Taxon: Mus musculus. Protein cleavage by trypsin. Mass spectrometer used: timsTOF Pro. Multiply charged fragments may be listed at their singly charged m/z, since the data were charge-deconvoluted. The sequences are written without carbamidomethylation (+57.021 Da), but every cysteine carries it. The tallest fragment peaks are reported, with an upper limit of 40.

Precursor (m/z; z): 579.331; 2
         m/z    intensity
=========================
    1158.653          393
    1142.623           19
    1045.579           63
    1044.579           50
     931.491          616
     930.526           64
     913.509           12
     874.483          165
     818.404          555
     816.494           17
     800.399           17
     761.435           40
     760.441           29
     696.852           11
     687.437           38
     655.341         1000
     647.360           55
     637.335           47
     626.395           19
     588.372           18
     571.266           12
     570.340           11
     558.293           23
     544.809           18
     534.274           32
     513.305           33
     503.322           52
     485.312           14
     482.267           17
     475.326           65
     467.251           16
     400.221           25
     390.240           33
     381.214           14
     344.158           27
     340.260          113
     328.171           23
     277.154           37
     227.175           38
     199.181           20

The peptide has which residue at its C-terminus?
It is histidine (H).

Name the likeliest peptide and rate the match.
* LLLYPK(hib)STH (confidence 90%)

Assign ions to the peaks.
- y(5), 655.341
- y(7), 931.491
- y(6), 818.404
- b(3), 340.260
- a(4), 475.326
- y(8) iso1, 1045.579
- b(4), 503.322
- y(8), 1044.579
- y(5)-H2O, 637.335
- b(2), 227.175
- internal LY, 277.154
- internal LLY, 390.240
- y(3), 344.158
- y(4), 558.293
- y(5)++, 328.171
- a(2), 199.181
- y(6)-H2O, 800.399
- b(4)-H2O, 485.312

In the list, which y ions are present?
y3, y4, y5, y6, y7 and y8.

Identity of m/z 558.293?
At m/z 558.293 the ion is y(4), which denotes the last 4 residues (KSTH), charge 1+.